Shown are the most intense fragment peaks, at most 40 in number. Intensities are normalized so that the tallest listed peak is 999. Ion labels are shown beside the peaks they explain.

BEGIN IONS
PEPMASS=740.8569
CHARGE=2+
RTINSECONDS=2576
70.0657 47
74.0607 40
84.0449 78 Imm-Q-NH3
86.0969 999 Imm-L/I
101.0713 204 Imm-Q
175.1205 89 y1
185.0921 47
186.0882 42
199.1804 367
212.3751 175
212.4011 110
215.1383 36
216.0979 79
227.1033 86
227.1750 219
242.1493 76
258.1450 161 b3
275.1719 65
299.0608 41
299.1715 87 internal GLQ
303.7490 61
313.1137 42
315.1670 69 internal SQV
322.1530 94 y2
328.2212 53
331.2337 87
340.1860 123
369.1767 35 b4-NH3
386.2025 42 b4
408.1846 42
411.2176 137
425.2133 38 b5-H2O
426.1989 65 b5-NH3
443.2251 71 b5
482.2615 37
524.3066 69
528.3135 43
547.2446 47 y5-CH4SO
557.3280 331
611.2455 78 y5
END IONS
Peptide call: SGLQGISQVSSDM(ox)R
Conf.: strong
PTMs: oxidation on M13 | Elemental formula: C58H101N19O24S | Mass error: +0.3 ppm | Explained intensity: 47% | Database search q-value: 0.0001 | Protein match: Acetate kinase (ackA, A0A3F3GYV1) | Observed mass: 1479.699 Da | Stretches of unproven order: S1-L3, I6-V9, S10-D12

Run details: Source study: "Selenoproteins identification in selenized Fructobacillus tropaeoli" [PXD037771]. Organism(s): Fructobacillus tropaeoli. Experimental condition: strain: CRL 2034; material: cell-free extract; medium: MRSf; time: 24 h growth; extract: size-exclusion chromatography selenium peak fraction, trypsin digest. Protein cleavage by trypsin. Acquired on Q Exactive HF with HCD.